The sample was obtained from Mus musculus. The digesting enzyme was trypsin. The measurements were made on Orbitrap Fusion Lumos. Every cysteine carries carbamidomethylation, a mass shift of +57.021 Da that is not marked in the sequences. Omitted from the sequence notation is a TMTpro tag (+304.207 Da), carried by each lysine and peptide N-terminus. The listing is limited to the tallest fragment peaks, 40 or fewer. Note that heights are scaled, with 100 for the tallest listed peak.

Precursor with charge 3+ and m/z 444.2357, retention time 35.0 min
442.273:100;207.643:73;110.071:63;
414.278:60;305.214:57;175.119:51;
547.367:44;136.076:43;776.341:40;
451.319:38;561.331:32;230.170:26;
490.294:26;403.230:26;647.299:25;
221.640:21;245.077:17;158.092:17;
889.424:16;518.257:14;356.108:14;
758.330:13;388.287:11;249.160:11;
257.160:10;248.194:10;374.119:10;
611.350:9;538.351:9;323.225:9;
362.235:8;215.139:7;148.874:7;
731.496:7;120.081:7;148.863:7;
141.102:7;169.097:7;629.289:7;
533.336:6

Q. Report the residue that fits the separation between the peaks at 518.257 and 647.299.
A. The distance between the peaks is 129.042, which fits the residue mass of glutamate (E), 129.043.

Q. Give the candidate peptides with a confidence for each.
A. HIEEDEVR, probability 0.99

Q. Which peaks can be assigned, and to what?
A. 175.119 is y(1), 403.230 is y(3), 518.257 is y(4), 647.299 is y(5), 776.341 is y(6), 889.424 is y(7), 442.273 is b(1), 221.640 is b(1)++, 158.092 is y(1)-NH3, 257.160 is y(2)-NH3, 629.289 is y(5)-H2O, 758.330 is y(6)-H2O, 414.278 is a(1), 245.077 is int ED, 356.108 is int EED-H2O, 374.119 is int EED, 110.071 is H immonium, 305.214 is whole tag

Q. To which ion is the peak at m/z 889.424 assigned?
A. The ion y(7) accounts for m/z 889.424: the last 7 residues (IEEDEVR), charge 1+.

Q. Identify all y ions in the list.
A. y1, y3, y4, y5, y6 and y7.